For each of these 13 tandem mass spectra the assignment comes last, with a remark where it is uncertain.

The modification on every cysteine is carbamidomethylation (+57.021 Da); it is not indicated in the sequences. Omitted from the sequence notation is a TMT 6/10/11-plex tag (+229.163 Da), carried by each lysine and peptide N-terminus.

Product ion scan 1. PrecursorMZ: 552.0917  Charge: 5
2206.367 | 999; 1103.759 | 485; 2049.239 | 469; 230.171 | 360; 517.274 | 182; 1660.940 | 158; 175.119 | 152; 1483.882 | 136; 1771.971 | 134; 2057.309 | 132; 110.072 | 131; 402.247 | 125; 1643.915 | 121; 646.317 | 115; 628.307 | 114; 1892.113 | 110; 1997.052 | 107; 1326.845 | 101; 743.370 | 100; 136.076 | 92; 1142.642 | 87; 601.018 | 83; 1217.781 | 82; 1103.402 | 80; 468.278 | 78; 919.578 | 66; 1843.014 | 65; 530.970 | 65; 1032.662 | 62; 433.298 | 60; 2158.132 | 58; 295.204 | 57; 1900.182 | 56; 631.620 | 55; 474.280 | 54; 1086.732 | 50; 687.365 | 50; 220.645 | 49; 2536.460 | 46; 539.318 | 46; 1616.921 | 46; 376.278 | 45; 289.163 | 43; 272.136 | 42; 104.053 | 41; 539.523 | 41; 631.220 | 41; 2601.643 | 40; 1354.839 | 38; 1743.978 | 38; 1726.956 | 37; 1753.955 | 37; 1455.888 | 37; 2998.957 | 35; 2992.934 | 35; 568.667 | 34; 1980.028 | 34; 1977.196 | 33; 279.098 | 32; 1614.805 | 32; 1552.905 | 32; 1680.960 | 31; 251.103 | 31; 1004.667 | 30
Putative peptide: THMGEKPYECKDCGK (prob. 90%)
Theoretical neutral mass: 2755.4267 Da
Share of listed intensity explained: 15%
Observed mass: 2755.422 Da
Identified fragments:
104.053	imm. M
110.072	imm. H
136.076	imm. Y
230.171	tag ion
376.278	y1
433.298	y2
468.278	b2
1142.642	b6
1614.805	y9
2158.132	y12

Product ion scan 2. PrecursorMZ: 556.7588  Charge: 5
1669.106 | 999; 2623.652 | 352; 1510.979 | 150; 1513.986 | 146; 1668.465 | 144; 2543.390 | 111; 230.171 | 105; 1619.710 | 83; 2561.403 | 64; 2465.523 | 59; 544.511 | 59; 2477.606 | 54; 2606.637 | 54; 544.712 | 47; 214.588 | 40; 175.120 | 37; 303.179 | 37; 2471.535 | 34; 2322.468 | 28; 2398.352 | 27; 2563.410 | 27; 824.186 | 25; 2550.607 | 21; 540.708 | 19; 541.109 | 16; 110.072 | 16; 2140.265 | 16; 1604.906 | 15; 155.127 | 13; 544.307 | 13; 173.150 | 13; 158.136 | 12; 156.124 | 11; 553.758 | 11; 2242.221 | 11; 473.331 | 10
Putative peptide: AKPKPPKQAQKEQR (prob. 60%)
Observed mass: 2778.758 Da
Identified fragments:
175.120	y1
230.171	tag ion
303.179	y2
2477.606	b12

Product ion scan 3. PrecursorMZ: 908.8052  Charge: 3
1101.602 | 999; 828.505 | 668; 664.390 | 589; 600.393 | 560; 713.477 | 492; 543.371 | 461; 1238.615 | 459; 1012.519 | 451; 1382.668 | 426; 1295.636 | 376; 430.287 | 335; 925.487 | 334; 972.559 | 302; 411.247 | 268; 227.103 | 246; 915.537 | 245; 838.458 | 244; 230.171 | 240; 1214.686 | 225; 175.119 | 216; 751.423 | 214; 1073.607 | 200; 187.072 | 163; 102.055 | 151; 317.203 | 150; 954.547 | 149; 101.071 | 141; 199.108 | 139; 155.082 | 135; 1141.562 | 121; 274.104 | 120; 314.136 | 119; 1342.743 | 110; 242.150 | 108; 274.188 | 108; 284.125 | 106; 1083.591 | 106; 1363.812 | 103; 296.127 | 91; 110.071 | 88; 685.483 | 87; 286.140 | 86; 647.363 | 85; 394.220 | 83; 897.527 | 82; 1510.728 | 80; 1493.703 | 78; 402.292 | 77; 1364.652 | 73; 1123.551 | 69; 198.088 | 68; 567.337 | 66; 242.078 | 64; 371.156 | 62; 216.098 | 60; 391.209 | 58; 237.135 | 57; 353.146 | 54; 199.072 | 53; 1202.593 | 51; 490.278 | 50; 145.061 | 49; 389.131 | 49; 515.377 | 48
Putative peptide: SLLGLDSGELQSGPESSSSPGVHVR (prob. 99%)
Theoretical neutral mass: 2723.3929 Da
Share of listed intensity explained: 97%
Observed mass: 2723.394 Da
Identified fragments:
101.071	imm. Q
102.055	imm. E
110.071	imm. H
145.061	internal SG
155.082	internal GP
175.119	y1
187.072	internal GE
198.088	internal QS-H2O
199.108	internal PE-CO
216.098	internal QS
227.103	internal PE
230.171	tag ion
237.135	internal VH
242.150	internal LQ
274.104	internal SGE
274.188	y2
284.125	internal GPE
286.140	internal GLD
296.127	internal PES-H2O
314.136	internal PES
317.203	b1
371.156	internal SGPE
389.131	internal DSGE
391.209	internal PGVH
394.220	y3-NH3
402.292	a2
411.247	y3
430.287	b2
490.278	internal PGVHV
515.377	a3
543.371	b3
567.337	y5
600.393	b4
647.363	y6-NH3
664.390	y6
685.483	a5
713.477	b5
751.423	y7
828.505	b6
838.458	y8
897.527	b7-H2O
915.537	b7
925.487	y9
954.547	b8-H2O
972.559	b8
1012.519	y10
1073.607	a9
1083.591	b9-H2O
1101.602	b9
1123.551	y11-H2O
1141.562	y11
1214.686	b10
1238.615	y12
1295.636	y13
1342.743	b11
1364.652	y14-H2O
1382.668	y14
1493.703	y15-NH3
1510.728	y15

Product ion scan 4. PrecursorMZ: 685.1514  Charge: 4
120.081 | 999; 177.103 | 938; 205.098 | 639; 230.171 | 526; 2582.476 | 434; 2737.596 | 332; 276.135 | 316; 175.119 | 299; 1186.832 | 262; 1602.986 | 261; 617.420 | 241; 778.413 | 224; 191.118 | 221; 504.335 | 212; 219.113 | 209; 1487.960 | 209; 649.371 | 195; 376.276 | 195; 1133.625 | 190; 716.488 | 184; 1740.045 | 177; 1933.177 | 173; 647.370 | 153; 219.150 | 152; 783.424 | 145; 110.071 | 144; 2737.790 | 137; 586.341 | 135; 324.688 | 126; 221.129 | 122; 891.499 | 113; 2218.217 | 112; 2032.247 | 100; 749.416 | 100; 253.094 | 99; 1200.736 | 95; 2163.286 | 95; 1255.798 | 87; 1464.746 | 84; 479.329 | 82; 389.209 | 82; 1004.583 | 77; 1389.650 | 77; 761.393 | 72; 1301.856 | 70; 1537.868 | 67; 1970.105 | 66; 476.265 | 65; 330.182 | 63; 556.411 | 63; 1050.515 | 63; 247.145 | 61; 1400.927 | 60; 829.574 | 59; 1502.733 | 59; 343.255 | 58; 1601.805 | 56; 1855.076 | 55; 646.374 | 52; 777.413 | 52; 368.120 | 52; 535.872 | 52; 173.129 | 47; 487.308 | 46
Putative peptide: NGIIKTDKVFEVMLATDR (prob. 50%); alternatively LQSQLRTTVVAAAAFLDAFQK isolated at M+1 (prob. 15%)
Different peptides fit this precursor.
Observed mass: 2736.576 Da
Identified fragments (first sequence):
120.081	imm. F
175.119	y1
230.171	tag ion
1200.736	b7
1537.868	y11
1933.177	b11
2032.247	b12
2163.286	b13
2737.596	precursor

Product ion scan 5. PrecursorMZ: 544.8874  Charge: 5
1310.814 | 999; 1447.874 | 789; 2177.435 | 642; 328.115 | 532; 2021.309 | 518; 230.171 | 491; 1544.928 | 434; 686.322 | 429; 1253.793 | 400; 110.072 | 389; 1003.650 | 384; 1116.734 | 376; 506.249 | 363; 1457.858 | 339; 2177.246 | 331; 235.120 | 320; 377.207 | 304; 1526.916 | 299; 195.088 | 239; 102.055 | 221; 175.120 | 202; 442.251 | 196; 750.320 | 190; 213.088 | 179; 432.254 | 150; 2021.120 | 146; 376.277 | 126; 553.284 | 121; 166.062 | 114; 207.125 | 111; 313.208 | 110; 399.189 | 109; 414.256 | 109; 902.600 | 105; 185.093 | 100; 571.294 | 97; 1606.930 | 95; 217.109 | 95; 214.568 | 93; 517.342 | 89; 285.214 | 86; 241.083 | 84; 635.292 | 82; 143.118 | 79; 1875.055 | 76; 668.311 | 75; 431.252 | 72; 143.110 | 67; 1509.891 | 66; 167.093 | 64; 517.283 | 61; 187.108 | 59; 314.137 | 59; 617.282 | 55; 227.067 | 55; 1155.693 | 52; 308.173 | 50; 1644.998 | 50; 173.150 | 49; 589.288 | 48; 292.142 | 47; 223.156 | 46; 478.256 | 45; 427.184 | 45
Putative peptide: M[+15.9949]EEDPDDVPHGHITSLAVKR (prob. 99%)
Theoretical neutral mass: 2719.4005 Da
Share of listed intensity explained: 67%
Observed mass: 2719.401 Da
Identified fragments:
102.055	imm. E
110.072	imm. H
167.093	internal HG-CO
175.120	y1
185.093	internal DP-CO
195.088	internal HG
207.125	internal PH-CO
213.088	internal DP
230.171	tag ion
235.120	internal PH
292.142	internal PHG
308.173	internal GHI
328.115	internal DPD
377.207	b1
427.184	internal PDDV
442.251	b2-CH4SO
478.256	a2
506.249	b2
571.294	b3-CH4SO
617.282	b3-H2O
635.292	b3
686.322	b4-CH4SO
750.320	b4
902.600	y6
1003.650	y7
1116.734	y8
1253.793	y9
1310.814	y10
1447.874	y11
1526.916	y12-H2O
1544.928	y12

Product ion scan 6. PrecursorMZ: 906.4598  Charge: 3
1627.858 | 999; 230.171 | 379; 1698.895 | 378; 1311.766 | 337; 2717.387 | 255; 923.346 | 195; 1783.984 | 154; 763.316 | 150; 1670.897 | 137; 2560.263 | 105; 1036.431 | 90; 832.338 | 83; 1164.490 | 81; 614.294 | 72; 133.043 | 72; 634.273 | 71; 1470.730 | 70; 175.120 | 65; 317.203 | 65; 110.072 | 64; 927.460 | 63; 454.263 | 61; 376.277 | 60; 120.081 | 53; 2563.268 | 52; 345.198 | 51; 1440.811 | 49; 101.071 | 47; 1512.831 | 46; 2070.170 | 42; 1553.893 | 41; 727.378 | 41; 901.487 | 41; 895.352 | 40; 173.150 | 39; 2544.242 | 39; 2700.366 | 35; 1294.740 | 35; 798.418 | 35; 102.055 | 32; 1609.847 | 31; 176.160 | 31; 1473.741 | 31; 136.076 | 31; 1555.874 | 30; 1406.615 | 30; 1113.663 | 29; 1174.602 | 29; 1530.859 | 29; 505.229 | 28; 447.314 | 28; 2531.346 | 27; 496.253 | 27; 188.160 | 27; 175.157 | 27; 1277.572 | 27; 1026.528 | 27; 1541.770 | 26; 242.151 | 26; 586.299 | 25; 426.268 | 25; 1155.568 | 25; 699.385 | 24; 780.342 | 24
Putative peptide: DCEECIQLEPTFIKGYTR (prob. 99%)
Theoretical neutral mass: 2716.3606 Da
Share of listed intensity explained: 42%
Observed mass: 2716.358 Da
Identified fragments:
101.071	imm. Q
102.055	imm. E
120.081	imm. F
133.043	imm. C(cam)
136.076	imm. Y
175.120	y1
230.171	tag ion
317.203	a1
345.198	b1
496.253	y4
505.229	b2
634.273	b3
763.316	b4
895.352	a5
923.346	b5
1036.431	b6
1113.663	y7
1164.490	b7
1277.572	b8
1294.740	y9-NH3
1311.766	y9
1406.615	b9
1440.811	y10
1553.893	y11
2717.387	precursor

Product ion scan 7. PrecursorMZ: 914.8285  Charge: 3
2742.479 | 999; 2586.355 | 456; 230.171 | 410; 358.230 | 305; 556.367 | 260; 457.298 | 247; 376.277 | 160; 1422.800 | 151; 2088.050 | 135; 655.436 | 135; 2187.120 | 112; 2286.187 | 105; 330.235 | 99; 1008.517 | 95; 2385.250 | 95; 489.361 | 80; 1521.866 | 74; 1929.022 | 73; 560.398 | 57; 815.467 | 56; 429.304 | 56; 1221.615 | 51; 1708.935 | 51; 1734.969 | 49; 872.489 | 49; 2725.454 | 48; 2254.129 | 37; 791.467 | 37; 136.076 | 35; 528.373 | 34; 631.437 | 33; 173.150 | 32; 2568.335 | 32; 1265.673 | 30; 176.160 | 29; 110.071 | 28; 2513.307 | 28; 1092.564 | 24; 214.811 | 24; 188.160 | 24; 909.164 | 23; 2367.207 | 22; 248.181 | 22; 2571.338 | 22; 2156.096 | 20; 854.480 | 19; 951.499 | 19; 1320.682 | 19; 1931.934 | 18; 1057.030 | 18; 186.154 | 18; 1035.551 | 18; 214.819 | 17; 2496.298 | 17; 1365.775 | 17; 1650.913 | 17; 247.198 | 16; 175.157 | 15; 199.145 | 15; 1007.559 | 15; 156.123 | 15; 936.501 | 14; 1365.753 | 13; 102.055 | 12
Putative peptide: QVVVCGYGEVGKGCCAALK (prob. 99%)
Theoretical neutral mass: 2741.4635 Da
Share of listed intensity explained: 79%
Observed mass: 2741.464 Da
Identified fragments:
102.055	imm. E
136.076	imm. Y
199.145	internal VV
230.171	tag ion
330.235	a1
358.230	b1
376.277	y1
429.304	a2
457.298	b2
489.361	y2
528.373	a3
556.367	b3
560.398	y3
631.437	y4
655.436	b4
791.467	y5
815.467	b5
872.489	b6
909.164	precursor-NH3 3+
951.499	y6
1007.559	a7
1008.517	y7
1035.551	b7
1092.564	b8
1221.615	b9
1320.682	b10
1365.775	y8
1422.800	y9
1521.866	y10
1650.913	y11
1734.969	b12
2088.050	y15
2187.120	y16
2254.129	b17
2286.187	y17
2367.207	b18
2385.250	y18
2742.479	precursor

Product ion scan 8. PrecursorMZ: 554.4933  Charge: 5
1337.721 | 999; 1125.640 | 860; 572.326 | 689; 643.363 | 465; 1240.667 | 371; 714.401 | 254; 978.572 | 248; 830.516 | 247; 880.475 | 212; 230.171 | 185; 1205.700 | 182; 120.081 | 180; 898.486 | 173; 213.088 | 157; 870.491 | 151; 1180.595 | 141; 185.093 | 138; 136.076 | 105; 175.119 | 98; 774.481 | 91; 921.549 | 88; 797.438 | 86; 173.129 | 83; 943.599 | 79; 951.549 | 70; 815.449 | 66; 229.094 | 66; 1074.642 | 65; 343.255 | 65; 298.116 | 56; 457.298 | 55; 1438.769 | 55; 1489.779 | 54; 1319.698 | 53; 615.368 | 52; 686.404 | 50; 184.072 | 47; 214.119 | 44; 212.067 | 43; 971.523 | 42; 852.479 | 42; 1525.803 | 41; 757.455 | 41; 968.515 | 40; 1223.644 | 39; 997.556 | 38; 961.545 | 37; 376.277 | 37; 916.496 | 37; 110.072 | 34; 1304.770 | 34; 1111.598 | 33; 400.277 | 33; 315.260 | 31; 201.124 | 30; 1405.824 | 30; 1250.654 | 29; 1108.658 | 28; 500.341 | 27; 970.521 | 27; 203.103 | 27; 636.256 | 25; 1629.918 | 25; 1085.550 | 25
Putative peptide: IGGDAATTVNNSTPDFGFGGQKR (prob. 99%)
Theoretical neutral mass: 2767.4295 Da
Share of listed intensity explained: 76%
Observed mass: 2767.430 Da
Identified fragments:
120.081	imm. F
173.129	internal TV-CO
175.119	y1
185.093	internal PD-CO
201.124	internal TV
203.103	internal TT
213.088	internal PD
214.119	internal VN
229.094	internal NN
230.171	tag ion
315.260	a1
343.255	b1
400.277	b2
457.298	b3
572.326	b4
615.368	a5
643.363	b5
686.404	a6
714.401	b6
757.455	y5-NH3
774.481	y5
797.438	b7-H2O
815.449	b7
898.486	b8-H2O
916.496	b8
921.549	y6
961.545	y7-NH3
978.572	y7
997.556	b9-H2O
1111.598	b10-H2O
1125.640	y8
1223.644	y9-NH3
1240.667	y9
1337.721	y10
1438.769	y11
1525.803	y12

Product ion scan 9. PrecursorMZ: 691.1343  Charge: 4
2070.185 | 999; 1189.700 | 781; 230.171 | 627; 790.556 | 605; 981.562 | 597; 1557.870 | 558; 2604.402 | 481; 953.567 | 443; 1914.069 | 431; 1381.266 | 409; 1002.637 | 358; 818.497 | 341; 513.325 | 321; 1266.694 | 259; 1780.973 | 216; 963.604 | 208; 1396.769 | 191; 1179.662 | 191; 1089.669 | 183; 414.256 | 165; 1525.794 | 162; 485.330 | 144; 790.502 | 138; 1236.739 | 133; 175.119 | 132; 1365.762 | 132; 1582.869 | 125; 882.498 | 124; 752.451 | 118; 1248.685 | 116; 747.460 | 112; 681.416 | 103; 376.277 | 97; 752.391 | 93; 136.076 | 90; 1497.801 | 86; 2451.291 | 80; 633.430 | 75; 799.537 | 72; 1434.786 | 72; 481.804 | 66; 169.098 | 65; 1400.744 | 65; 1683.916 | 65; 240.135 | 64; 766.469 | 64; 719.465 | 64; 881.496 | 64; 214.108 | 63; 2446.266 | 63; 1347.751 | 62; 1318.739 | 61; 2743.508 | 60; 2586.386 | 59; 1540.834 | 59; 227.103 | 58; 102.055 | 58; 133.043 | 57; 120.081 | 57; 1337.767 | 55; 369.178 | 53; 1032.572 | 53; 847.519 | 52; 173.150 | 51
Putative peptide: CKAYPTSVCFSPDGKK (prob. 99%)
Theoretical neutral mass: 2760.5114 Da
Share of listed intensity explained: 50%
Observed mass: 2760.508 Da
Identified fragments:
120.081	imm. F
133.043	imm. C(cam)
136.076	imm. Y
230.171	tag ion
376.277	y1
719.465	a2
747.460	b2
790.502	a3
790.556	y3
818.497	b3
953.567	a4
981.562	b4
1002.637	y5
1089.669	y6
1179.662	b6
1236.739	y7
1248.685	b7-H2O
1266.694	b7
1337.767	a8
1347.751	b8-H2O
1365.762	b8
1381.266	precursor 2+
1396.769	y8
1497.801	a9
1525.794	b9
1582.869	y10
1683.916	y11
1780.973	y12

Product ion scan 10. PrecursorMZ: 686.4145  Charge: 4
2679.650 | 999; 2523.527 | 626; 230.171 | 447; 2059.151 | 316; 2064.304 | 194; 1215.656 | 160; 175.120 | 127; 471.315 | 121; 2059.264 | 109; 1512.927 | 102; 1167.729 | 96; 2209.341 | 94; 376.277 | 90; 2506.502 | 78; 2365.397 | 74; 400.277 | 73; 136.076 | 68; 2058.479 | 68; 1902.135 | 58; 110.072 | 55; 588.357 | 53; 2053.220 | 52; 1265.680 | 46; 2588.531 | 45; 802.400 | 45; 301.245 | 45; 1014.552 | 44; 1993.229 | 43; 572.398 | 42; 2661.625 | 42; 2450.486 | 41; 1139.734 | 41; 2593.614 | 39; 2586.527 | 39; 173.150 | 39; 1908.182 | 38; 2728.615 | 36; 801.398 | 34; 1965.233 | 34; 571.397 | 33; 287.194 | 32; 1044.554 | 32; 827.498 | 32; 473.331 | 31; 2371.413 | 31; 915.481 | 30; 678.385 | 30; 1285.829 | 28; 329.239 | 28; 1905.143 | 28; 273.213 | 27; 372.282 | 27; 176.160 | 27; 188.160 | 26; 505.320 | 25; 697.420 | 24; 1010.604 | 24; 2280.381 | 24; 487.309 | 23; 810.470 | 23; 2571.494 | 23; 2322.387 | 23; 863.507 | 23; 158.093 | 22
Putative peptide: GLAPQNKPELQKVM[+15.9949]EK (prob. 90%)
Theoretical neutral mass: 2741.6285 Da
Share of listed intensity explained: 20%
Observed mass: 2741.629 Da
Identified fragments:
230.171	tag ion
287.194	b1
372.282	a2
376.277	y1
400.277	b2
471.315	b3
487.309	y2-H2O
505.320	y2
588.357	y3-CH4SO
697.420	b9 2+
810.470	b6
1139.734	a7
1167.729	b7
1285.829	y7-CH4SO

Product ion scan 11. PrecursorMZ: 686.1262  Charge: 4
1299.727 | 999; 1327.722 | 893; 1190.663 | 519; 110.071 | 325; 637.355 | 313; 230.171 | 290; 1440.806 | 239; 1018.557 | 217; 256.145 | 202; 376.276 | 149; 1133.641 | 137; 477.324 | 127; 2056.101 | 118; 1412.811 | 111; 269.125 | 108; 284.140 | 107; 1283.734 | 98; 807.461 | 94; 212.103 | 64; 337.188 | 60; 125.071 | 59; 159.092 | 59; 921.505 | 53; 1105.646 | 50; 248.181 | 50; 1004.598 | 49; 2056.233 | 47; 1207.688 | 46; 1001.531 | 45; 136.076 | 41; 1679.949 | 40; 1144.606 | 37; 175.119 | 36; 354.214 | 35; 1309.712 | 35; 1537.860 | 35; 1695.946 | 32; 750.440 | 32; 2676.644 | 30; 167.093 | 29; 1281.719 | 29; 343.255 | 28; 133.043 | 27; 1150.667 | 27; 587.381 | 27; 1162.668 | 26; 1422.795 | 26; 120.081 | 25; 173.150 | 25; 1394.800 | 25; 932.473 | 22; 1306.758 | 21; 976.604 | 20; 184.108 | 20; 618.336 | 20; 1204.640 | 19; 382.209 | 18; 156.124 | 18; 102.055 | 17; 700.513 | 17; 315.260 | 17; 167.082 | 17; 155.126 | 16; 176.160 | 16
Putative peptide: IKSGCEGHLPWPNGICTK (prob. 99%)
Theoretical neutral mass: 2740.4761 Da
Share of listed intensity explained: 84%
Observed mass: 2740.476 Da
Identified fragments:
102.055	imm. E
110.071	imm. H
133.043	imm. C(cam)
159.092	imm. W
184.108	internal PN-CO
212.103	internal PN
230.171	tag ion
256.145	internal PW-CO
269.125	internal PNG
284.140	internal PW
315.260	a1
343.255	b1
376.276	y1
382.209	internal PNGI
477.324	y2
637.355	y3
700.513	b2
750.440	y4
807.461	y5
921.505	y6
976.604	a5
1001.531	y7-NH3
1004.598	b5
1018.557	y7
1105.646	a6
1133.641	b6
1162.668	a7
1190.663	b7
1204.640	y8
1299.727	a8
1309.712	b8-H2O
1327.722	b8
1412.811	a9
1422.795	b9-H2O
1440.806	b9
1537.860	b10

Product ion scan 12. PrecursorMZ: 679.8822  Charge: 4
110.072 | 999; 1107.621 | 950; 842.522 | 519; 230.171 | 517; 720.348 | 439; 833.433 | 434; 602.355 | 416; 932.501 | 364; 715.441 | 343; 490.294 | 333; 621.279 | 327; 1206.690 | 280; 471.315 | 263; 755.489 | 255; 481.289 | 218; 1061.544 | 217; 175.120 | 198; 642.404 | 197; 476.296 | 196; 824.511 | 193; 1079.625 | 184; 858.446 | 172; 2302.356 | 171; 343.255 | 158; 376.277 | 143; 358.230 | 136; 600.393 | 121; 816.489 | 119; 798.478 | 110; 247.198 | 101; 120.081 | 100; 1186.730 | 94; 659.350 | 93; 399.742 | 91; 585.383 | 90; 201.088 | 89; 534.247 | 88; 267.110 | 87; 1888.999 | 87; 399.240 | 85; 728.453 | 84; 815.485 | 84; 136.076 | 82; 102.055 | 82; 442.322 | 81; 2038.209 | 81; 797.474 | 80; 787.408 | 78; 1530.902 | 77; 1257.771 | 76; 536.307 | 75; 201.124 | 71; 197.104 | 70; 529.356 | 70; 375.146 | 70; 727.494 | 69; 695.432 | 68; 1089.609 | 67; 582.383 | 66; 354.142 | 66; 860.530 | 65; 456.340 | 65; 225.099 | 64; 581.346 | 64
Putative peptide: QLMLLSEEKQSLAQENAGLR (prob. 99%)
Theoretical neutral mass: 2715.4995 Da
Share of listed intensity explained: 22%
Observed mass: 2715.500 Da
Identified fragments:
102.055	imm. E
175.120	y1
230.171	tag ion
358.230	b1
399.240	y4-NH3
471.315	b2
602.355	b3
659.350	y6
715.441	b4
787.408	y7
858.446	y8
1530.902	b9
1888.999	y15

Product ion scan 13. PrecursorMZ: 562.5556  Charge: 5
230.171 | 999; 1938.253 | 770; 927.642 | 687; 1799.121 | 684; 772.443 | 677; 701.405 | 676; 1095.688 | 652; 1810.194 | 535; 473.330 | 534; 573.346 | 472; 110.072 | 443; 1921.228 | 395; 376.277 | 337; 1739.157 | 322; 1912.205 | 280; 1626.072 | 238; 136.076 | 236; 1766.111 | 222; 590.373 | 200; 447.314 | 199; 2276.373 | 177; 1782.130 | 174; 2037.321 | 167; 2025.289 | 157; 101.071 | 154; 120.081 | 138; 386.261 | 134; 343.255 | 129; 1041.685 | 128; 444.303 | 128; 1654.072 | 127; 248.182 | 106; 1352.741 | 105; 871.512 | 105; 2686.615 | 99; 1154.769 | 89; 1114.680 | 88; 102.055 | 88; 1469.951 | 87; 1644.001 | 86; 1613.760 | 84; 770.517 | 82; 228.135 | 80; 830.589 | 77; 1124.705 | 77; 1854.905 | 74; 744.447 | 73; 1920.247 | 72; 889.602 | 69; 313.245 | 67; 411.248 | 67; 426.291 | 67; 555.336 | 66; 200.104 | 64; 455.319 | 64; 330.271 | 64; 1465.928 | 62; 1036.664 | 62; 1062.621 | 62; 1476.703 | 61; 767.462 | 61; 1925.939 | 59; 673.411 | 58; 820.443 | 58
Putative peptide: LTEQAVQAINKLNPKPK (prob. 99%)
Theoretical neutral mass: 2807.7408 Da
Share of listed intensity explained: 60%
Observed mass: 2807.742 Da
Identified fragments:
101.071	imm. Q
102.055	imm. E
200.104	internal QA
228.135	internal VQ
230.171	tag ion
343.255	b1
376.277	y1
426.291	b2-H2O
444.303	b2
455.319	y2-H2O
473.330	y2
555.336	b3-H2O
573.346	b3
673.411	a4
701.405	b4
744.447	a5
772.443	b5
830.589	y3
871.512	b6
927.642	y4
1041.685	y5
1154.769	y6
1626.072	y8
1739.157	y9
1810.194	y10
1921.228	y11-NH3
1938.253	y11
2037.321	y12

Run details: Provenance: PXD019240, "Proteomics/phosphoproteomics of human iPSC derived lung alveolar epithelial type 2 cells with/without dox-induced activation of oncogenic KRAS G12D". Derived from Homo sapiens. The protein sample was treated with trypsin for digestion. Mass spectrometer: Q Exactive HF-X. Multiply charged fragments may be listed at their singly charged m/z, since the data were charge-deconvoluted.